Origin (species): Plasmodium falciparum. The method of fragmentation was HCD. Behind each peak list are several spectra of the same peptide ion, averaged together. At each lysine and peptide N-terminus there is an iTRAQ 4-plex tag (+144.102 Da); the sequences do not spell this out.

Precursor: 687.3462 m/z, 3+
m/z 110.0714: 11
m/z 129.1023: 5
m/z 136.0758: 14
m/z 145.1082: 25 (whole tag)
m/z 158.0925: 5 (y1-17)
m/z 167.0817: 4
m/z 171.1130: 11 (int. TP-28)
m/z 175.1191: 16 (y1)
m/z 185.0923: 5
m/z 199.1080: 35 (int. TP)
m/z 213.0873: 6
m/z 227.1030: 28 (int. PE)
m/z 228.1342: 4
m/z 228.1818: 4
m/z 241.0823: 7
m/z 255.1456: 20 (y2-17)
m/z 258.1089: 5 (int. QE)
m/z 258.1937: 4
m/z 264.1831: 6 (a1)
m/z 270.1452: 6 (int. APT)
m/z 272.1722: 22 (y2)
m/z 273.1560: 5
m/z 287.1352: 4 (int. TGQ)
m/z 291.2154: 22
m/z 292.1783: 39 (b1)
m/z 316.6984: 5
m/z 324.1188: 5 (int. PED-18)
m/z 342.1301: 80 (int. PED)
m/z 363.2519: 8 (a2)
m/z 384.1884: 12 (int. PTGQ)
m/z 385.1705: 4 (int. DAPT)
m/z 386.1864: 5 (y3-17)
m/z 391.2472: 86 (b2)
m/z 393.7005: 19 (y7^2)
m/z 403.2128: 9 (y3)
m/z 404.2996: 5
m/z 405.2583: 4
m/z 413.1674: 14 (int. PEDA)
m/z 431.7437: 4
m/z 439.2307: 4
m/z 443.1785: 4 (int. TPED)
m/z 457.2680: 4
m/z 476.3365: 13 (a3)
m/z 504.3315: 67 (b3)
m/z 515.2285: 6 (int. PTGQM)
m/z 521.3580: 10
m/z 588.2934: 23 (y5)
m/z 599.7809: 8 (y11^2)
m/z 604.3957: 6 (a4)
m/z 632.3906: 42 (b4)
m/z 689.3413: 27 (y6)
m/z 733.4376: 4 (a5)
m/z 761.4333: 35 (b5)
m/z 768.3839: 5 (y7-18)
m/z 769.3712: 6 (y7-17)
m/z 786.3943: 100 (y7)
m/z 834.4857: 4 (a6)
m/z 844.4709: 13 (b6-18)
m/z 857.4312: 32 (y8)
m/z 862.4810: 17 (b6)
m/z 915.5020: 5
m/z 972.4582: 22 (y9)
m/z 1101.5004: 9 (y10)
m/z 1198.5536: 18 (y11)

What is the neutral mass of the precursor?
Result 2059.017 Da; calc: (m/z − 1.00728) × 3.

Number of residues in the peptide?
The peptide is 17 residues long.

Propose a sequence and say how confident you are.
{"FVIQETPEDAPTGQMPR": 0.99}

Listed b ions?
b1, b2, b3, b4, b5 and b6.